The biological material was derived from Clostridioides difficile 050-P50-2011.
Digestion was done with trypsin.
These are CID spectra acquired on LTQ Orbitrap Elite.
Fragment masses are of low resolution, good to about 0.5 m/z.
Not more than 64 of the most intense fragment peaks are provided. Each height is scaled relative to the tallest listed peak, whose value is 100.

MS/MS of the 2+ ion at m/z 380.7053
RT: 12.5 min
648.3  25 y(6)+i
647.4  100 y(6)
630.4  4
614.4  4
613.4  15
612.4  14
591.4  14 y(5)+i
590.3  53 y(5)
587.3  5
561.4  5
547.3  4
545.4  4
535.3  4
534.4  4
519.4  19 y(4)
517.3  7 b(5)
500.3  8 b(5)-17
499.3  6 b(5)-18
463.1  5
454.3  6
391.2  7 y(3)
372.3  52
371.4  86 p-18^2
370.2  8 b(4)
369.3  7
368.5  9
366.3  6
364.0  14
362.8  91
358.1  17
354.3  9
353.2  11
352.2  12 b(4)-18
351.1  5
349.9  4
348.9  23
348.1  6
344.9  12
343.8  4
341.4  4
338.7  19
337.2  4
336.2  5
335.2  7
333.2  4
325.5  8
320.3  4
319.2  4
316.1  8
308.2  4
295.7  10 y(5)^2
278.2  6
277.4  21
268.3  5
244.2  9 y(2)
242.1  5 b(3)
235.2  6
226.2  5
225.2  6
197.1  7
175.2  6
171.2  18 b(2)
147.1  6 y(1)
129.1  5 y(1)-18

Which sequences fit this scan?
IGAQM(ox)PK (very high, 99%)

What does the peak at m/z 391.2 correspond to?
m/z 391.2 is due to y(3), that is, the last 3 residues (MPK), charge 1+.